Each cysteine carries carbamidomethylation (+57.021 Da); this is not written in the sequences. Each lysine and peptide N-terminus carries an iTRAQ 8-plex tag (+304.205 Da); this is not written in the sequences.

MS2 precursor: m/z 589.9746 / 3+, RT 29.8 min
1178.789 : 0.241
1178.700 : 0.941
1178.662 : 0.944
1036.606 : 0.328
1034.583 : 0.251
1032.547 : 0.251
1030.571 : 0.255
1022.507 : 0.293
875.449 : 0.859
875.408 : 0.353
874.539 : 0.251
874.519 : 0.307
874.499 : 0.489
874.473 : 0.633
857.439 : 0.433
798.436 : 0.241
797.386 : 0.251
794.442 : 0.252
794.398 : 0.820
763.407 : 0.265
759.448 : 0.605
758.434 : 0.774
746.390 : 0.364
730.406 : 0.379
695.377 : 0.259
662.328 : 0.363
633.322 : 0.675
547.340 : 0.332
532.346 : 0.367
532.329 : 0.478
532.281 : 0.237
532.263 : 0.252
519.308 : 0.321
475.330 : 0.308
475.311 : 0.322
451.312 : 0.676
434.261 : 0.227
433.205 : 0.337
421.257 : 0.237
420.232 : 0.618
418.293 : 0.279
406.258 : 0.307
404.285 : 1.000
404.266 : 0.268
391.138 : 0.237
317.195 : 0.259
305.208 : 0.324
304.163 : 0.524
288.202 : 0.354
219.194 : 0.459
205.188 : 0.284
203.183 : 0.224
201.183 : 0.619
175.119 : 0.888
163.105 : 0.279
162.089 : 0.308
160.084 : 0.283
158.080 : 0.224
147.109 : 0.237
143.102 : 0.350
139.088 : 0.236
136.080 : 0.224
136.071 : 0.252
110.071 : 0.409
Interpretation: VAGM[Oxidation]DVELTVEER (high)
Theoretical neutral mass: 1766.9027 Da | Precursor error: -0.4 ppm | Taxon: Felis catus
Fragment annotation: 404.285: b1, 175.119: y1, 875.449: y7, 794.398: b5, 633.322: y5, 304.163: y2, 857.439: y7-18, 730.406: b5-64, 532.346: b3, 746.390: y6, 433.205: y3, 475.311: b2, 1022.507: b7, 532.281: y4

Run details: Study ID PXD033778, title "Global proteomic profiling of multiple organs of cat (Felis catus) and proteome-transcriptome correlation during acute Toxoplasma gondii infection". Sampled organism(s): Felis catus. Conditions of this sample: time: 7 days post-infection. enzyme=trypsin. The spectra were recorded on TripleTOF 5600.